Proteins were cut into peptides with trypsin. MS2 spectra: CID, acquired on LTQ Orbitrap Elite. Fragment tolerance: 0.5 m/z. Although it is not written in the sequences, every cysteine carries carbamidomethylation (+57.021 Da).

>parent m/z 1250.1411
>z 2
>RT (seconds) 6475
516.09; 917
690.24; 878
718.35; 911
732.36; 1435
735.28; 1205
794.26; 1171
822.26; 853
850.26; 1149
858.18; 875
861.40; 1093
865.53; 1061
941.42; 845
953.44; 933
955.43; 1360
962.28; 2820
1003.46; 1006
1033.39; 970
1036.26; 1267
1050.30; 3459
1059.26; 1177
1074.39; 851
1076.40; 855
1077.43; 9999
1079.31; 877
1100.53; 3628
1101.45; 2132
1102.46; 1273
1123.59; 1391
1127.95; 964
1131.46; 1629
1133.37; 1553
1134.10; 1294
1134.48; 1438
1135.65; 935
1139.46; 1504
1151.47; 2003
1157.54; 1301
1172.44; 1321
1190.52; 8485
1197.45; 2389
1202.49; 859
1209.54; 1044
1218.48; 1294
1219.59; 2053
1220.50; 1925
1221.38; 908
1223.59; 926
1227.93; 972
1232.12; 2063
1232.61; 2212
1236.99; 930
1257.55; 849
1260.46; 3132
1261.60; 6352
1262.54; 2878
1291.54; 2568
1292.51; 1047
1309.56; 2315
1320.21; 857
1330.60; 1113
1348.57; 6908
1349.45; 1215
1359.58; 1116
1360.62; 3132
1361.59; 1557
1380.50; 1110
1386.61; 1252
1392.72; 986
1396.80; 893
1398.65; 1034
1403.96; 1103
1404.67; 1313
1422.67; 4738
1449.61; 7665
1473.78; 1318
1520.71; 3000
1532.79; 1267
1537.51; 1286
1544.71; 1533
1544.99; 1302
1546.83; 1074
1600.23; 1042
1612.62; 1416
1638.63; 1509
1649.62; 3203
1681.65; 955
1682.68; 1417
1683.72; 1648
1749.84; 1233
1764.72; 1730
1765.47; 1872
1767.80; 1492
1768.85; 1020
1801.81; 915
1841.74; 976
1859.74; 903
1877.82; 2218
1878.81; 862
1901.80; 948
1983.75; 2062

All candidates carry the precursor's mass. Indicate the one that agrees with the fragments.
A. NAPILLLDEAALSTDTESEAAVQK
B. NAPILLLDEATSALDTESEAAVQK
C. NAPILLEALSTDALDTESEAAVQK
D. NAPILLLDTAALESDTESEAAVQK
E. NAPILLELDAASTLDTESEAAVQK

Answer: B

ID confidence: high
Matched peaks: y10 (1077.43); y11 (1190.52); y14 (1449.61); y13 (1348.57); y12 (1261.60); b14 (1422.67); b10 (1050.30); y16 (1649.62); y15 (1520.71); y12+i (1262.54); y9 or b9-NH3 (962.28); b13-H2O (1291.54); b13 (1309.56); y18 (1877.82); b19 (1983.75); b11 (1151.47); y17 (1764.72); b16 (1638.63); b17 (1767.80); y7 (732.36); a11 (1123.59); y11-H2O (1172.44); b14-H2O (1404.67); y22^2 (1157.54); b17-H2O (1749.84); y13+i (1349.45); b7 (735.28); b8 (850.26); y8 (861.40); b13-H2O+i (1292.51); b17+i (1768.85); b10-NH3 (1033.39); y5 (516.09); b7-NH3 (718.35); y18-H2O (1859.74); y18+i (1878.81)